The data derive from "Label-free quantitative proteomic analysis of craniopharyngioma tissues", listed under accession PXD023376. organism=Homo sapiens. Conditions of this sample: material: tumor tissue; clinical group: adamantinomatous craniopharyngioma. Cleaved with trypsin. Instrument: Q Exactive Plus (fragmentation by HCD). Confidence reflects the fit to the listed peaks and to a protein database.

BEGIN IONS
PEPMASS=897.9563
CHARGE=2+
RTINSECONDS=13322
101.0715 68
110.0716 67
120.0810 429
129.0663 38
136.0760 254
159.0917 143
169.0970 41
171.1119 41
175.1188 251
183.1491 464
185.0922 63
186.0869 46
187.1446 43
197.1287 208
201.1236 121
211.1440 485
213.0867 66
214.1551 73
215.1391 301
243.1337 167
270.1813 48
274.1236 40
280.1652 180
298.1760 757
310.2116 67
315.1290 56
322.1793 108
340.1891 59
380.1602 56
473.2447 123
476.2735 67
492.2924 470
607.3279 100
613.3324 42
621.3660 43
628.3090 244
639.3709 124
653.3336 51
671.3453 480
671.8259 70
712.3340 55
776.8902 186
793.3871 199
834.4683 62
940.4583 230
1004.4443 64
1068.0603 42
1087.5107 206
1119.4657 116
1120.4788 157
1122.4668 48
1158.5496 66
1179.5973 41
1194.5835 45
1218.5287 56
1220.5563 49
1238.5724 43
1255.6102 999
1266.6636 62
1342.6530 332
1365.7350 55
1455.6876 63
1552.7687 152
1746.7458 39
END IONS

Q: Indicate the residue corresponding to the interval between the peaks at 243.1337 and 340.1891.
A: A gap of 97.0554 fits proline (P), residue mass 97.0528.

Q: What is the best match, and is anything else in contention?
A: ELPLSPAFFGEDGIFR
Certainty: confident

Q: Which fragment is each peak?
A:
1255.61 y11
298.18 internal PLS
211.14 internal LP
492.29 y4
183.15 internal LP-28
120.08 Imm-F
1342.65 y12
215.14 a2
175.12 y1
628.31 y11^2+
940.46 y8
1087.51 y9
793.39 y7
776.89 y14^2+
280.17 internal PLS-18
243.13 b2
1552.77 y14
201.12 internal LS
322.18 b3-18
607.33 y5
671.83 y12^2+
1158.55 y10
185.09 internal SP
1455.69 b14-18
340.19 b3
1238.57 y11-17
613.33 internal PLSPAF
169.10 internal PA
171.11 internal GI

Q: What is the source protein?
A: Pre-B-cell leukemia transcription factor-interacting protein 1 (PBXIP1, Q96AQ6), residues 635 to 650.

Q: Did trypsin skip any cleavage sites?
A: No site was missed.

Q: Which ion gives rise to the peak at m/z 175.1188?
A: Ion: y1. m/z: 175.1188. Corresponds to the last residue (R), charge 1+.